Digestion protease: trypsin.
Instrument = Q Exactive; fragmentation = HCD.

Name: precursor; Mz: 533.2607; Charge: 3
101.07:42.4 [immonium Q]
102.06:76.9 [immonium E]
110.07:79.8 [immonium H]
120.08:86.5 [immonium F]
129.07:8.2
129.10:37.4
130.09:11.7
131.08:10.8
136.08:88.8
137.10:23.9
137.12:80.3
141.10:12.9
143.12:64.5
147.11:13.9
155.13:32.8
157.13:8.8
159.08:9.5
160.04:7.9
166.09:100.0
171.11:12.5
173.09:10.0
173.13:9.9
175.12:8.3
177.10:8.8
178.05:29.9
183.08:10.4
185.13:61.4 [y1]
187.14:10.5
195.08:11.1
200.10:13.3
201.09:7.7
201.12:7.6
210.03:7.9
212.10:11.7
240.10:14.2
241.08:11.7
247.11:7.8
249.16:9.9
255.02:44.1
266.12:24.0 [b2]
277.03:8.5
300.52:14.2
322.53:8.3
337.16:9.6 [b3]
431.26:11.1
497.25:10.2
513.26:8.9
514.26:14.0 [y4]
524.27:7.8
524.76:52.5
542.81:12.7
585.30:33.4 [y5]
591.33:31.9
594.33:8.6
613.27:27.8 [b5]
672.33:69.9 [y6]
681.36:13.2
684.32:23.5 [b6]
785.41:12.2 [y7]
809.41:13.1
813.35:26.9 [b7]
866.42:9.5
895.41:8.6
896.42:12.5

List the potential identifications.
HQAFEAELSANQSR(+10)
Reliability: 99%
Not ruled out: none close

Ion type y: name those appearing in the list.
y1, y4, y5, y6 and y7.

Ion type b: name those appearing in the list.
b2, b3, b5, b6 and b7.

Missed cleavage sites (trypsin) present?
It has none.

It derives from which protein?
Spectrin alpha chain, non-erythrocytic 1 (SPTAN1, Q13813, Homo sapiens), residues 614 to 627.